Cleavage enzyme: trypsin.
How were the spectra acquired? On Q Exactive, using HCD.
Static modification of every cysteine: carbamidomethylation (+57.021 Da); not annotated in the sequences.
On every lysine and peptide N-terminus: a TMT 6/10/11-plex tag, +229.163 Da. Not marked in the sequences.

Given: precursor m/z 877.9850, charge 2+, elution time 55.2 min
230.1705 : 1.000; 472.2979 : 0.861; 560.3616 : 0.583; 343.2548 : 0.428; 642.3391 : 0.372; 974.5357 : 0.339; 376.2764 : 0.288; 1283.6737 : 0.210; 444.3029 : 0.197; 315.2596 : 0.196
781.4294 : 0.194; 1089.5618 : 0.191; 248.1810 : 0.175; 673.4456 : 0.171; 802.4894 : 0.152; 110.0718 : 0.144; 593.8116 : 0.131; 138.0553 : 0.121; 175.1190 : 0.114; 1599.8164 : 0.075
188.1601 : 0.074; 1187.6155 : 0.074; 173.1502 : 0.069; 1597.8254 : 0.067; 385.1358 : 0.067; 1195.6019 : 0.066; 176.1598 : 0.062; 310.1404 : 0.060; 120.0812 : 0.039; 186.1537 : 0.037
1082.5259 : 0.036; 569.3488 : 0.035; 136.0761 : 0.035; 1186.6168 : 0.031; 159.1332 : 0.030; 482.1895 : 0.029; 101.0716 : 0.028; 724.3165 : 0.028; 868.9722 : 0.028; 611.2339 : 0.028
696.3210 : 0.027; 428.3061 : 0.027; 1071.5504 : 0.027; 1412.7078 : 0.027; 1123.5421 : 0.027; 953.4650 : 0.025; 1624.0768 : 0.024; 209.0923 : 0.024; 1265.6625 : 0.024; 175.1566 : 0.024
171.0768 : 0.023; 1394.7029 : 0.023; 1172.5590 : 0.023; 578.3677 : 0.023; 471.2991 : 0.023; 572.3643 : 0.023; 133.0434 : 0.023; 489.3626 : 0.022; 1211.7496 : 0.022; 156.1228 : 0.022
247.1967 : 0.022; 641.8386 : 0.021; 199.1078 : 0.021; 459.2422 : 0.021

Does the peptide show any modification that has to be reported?
Yes (deamidation on N5).

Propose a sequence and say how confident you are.
LEPPN(deam)GDELPSK [0.99]

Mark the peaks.
376.2764 y1 | 560.3616 y3 | 673.4456 y4 | 802.4894 y5 | 974.5357 y7 | 1089.5618 y8 | 1186.6168 y9 | 593.8116 y9^2 | 1283.6737 y10 | 642.3391 y10^2 | 1412.7078 y11 | 343.2548 b1 | 472.2979 b2 | 569.3488 b3 | 781.4294 b5 | 1082.5259 b8 | 1195.6019 b9 | 1071.5504 y8-H2O | 1265.6625 y10-H2O | 1394.7029 y11-H2O | 315.2596 a1 | 444.3029 a2 | 868.9722 parent-H2O^2 | 310.1404 internal-PPN(deam) | 385.1358 internal-PN(deam)GD | 482.1895 internal-PPN(deam)GD | 611.2339 internal-PPN(deam)GDE | 230.1705 intact tag